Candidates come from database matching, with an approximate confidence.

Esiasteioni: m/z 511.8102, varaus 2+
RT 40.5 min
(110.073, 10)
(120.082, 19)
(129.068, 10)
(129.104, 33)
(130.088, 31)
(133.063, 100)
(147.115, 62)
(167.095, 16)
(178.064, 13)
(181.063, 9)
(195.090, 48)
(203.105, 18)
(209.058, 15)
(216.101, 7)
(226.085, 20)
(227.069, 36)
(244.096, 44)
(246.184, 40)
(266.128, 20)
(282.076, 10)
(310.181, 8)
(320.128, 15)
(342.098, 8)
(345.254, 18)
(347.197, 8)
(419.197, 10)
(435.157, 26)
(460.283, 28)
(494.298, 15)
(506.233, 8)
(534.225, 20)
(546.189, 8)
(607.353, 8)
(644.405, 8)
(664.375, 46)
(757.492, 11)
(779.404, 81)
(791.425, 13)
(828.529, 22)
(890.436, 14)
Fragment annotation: {"110.073": "immonium H", "129.104": "y1-H2O", "130.088": "y1-NH3", "147.115": "y1", "167.095": "a2", "195.090": "b2", "266.128": "b3", "347.197": "y3", "460.283": "y4", "644.405": "y6", "757.492": "y7", "828.529": "y8"}
Best candidate: GHALLALAEK (prob. 99%)
PTMs: none; Explained intensity: 32%; Cleavages seen: 6 of 9; Observed mass: 1021.606 Da
Probably co-isolated: DQDGFDVVK (2+, m/z 511.75): b2 244.096, y2 246.184, y3 345.254, y5 607.353, y6 664.375, y7 779.404

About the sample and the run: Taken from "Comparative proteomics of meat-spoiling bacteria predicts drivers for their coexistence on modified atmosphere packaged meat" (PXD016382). Conditions of this sample: material: bacterial cells; medium: meat simulation medium; time: exponential growth phase. Proteolytic enzyme: trypsin. Recorded with HCD fragmentation (instrument: Q Exactive HF-X).